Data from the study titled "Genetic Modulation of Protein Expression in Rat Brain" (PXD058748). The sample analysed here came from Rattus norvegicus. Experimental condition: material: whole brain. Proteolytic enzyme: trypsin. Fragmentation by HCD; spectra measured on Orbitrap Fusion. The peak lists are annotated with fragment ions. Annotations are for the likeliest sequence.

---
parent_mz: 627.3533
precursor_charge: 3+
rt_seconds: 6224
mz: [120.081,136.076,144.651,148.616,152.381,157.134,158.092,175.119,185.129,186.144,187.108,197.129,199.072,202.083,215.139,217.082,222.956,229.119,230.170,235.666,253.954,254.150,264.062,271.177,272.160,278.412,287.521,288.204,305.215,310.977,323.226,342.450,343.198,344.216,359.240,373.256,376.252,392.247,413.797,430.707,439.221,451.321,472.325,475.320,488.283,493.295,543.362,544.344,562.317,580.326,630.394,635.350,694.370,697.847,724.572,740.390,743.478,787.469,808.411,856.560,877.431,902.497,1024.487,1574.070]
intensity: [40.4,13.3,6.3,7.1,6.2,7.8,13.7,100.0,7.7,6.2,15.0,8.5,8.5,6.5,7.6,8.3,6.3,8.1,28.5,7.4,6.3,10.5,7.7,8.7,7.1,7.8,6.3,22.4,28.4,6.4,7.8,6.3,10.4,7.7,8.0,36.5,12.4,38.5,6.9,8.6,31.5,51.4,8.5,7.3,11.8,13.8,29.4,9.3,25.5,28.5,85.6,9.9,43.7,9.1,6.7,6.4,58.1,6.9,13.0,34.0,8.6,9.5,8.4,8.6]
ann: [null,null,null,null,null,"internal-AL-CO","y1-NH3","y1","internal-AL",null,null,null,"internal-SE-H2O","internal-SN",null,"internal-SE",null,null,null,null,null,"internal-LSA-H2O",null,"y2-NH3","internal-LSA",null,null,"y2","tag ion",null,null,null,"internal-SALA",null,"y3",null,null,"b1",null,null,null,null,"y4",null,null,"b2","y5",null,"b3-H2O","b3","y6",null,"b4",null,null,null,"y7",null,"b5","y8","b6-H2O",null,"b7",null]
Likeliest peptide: [TMTpro]-STSNNSELLSALALR
Conf.: 99%
Mods: a TMTpro tag on the N-terminus
Calculated mass: 1879.0335 Da
Share of listed intensity explained: 59%
Backbone bonds with an ion: 13 of 14
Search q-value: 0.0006
Source protein: Transmembrane protein 143 (Tmem143, D3ZSD8)
Taxon: Rattus norvegicus
Measured neutral mass: 1879.038 Da